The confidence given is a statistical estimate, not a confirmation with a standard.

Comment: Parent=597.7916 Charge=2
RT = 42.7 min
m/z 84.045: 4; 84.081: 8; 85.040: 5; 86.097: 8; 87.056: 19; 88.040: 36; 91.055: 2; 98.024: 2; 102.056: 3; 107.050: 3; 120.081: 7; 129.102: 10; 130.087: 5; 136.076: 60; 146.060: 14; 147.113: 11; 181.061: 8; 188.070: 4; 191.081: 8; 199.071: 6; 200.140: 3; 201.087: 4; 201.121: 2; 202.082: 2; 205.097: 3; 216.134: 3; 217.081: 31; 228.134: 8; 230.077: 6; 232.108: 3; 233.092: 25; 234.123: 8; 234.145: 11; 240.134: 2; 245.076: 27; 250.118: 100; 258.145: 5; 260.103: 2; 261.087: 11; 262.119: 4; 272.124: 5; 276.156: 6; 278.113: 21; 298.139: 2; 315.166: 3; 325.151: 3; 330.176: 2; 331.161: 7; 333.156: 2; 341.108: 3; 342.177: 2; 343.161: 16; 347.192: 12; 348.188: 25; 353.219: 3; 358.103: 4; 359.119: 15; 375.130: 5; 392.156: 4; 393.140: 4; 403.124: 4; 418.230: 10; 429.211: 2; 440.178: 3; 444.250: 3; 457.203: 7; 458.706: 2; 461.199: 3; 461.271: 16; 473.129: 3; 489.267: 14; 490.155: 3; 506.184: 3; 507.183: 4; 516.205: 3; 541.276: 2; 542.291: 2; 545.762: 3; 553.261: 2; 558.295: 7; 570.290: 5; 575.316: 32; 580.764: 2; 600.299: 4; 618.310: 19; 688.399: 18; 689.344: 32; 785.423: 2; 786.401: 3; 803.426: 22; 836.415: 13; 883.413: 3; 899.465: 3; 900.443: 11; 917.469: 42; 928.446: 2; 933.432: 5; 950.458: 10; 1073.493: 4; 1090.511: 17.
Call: NYNDINLNSK - 99%
Molecular formula: C50H79N15O19; Monoisotopic mass: 1193.5677 Da; Precursor error: +0.8 ppm; Cleavages seen: 8 of 9; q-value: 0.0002; From protein: Putative lipoprotein (PBR_1499, D8DTR5); Protein positions: 237-246; Taxon: Segatella baroniae
Peak assignments: 147.113 y1 +K | 234.145 y2 +S | 348.188 y3 +N | 461.271 y4 +L | 575.316 y5 +N | 688.399 y6 +I | 803.426 y7 +D | 917.469 y8 +N | 278.113 b2 +NY | 392.156 b3 +N | 507.183 b4 +D | 129.102 y1-H2O | 130.087 y1-NH3 | 216.134 y2-H2O | 330.176 y3-H2O | 331.161 y3-NH3 | 444.250 y4-NH3 | 786.401 y7-NH3 | 899.465 y8-H2O | 900.443 y8-NH3 | 260.103 b2-H2O | 261.087 b2-NH3 | 375.130 b3-NH3 | 490.155 b4-NH3 | 87.056 a1 | 250.118 a2 | 200.140 int. IN-CO | 202.082 int. NS | 228.134 int. IN | 230.077 int. ND | 315.166 int. LNS | 342.177 int. NLN | 343.161 int. NDI | 393.140 int. YND | 429.211 int. NLNS | 457.203 int. NDIN | 84.081 imm K-NH3 | 86.097 imm L/I | 88.040 imm D | 136.076 imm Y
Probable second peptide in the scan: DENFAEAAAEK (2+, m/z 597.77): 245.076 b2 | 276.156 y2 | 347.192 y3 | 359.119 b3 | 418.230 y4 | 489.267 y5 | 618.310 y6 | 689.344 y7 | 836.415 y8 | 950.458 y9

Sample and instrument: The sample under study is from Segatella baroniae B14. Prevotella bryantii B14 was grown anaerobically with or without monensin (ethanol vehicle control) and sampled over 72 h for label-free proteomics. The design compares monensin-treated and control cultures across time points, with triplicate cultures. Recorded for this sample: strain: B14; material: cells; medium: M2-B. Protein digestion was performed with trypsin. Peptides were fragmented with HCD and the spectra were recorded on Q Exactive HF.